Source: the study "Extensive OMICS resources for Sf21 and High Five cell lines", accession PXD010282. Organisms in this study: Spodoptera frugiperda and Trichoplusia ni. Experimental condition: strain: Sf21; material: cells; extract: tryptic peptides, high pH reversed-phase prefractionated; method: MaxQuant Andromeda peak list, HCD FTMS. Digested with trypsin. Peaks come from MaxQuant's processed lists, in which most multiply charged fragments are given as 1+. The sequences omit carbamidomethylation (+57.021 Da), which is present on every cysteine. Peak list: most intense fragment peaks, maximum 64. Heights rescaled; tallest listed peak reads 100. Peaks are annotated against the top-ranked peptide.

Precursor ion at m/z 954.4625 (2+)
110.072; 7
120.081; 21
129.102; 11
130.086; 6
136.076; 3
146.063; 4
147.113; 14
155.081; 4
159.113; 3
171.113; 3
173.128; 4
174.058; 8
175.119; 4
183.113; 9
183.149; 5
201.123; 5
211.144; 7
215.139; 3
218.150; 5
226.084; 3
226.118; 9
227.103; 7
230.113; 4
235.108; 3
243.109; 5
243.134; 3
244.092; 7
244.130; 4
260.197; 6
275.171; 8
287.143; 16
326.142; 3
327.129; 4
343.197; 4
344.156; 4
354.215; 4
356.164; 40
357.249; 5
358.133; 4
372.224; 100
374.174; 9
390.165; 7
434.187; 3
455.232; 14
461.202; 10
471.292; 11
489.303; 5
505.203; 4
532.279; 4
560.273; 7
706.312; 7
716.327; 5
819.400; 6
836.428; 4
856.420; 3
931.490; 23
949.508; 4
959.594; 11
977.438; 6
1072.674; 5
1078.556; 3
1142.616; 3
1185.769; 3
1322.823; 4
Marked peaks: [(372.224, "y4"), (356.164, "b3-H2O"), (931.490, "y9"), (120.081, "imm(F)"), (287.143, "b2"), (455.232, "b4-H2O"), (147.113, "y1"), (129.102, "y1-H2O"), (471.292, "y5"), (461.202, "int PEYA"), (226.118, "int PGA"), (374.174, "b3"), (174.058, "b1"), (275.171, "y3"), (390.165, "int PEY"), (244.092, "int NE"), (560.273, "int PEYAV"), (227.103, "int PE"), (977.438, "b8"), (130.086, "y1-NH3"), (716.327, "b6"), (218.150, "y2"), (201.123, "y2-NH3"), (505.203, "int NENF"), (358.133, "int NEN"), (146.063, "a1"), (155.081, "int PG"), (354.215, "y4-H2O"), (136.076, "imm(Y)"), (226.084, "int NE-H2O"), (235.108, "int YA"), (171.113, "int AV"), (1078.556, "y10")]
Proposed peptides:
#1 [+42.0106]-MLSVNENFPEYAVPGAK [99%]
PTMs: acetylation on the N-terminus
Precursor mass error: -1.6 ppm
Matched intensity: 73%
Bond coverage: 11 of 16
Neutral mass: 1906.910 Da